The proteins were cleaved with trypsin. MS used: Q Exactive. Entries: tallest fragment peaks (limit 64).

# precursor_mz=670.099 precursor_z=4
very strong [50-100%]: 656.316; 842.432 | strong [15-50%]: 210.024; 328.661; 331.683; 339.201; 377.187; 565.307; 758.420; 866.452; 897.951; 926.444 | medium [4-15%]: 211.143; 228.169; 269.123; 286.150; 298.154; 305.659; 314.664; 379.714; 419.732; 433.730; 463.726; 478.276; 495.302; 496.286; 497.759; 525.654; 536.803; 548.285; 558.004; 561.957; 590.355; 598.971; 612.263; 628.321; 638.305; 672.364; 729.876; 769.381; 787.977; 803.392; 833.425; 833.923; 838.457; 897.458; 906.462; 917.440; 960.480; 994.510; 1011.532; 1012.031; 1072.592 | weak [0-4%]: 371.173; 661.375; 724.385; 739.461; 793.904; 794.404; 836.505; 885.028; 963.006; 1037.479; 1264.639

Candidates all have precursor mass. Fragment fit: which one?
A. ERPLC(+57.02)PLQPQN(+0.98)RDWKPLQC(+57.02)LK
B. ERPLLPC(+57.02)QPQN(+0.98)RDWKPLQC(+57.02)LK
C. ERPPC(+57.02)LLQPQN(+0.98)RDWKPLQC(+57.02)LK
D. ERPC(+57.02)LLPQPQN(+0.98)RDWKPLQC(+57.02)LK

Answer: A

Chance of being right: 95%
Matched peaks: y13++ = 842.432; b5 = 656.316; y6 = 758.420; b7 = 866.452; y14-NH3++ = 897.951; b6++ = 377.187; b5++ = 328.661; internal PLQ = 339.201; y11++ = 729.876; b4 = 496.286; b13++ = 803.392; b8 = 994.510; y13-NH3++ = 833.923; y6++ = 379.714; y13-H2O++ = 833.425; y13+++ = 561.957; y14++ = 906.462; internal PL = 211.143; y14-H2O++ = 897.458; y16++ 13C = 1012.031; b7++ = 433.730; a7 = 838.457; b4-H2O = 478.276; b2 = 286.150; b8++ = 497.759; y10++ = 672.364; b15++ = 960.480; y4 = 548.285; b5-H2O = 638.305; y16++ = 1011.532; y8 = 1072.592; b2-NH3 = 269.123; a5 = 628.321; y8++ = 536.803; internal PLC(+57.02) = 371.173; y12++ 13C = 794.404; y15++ = 963.006; y12++ = 793.904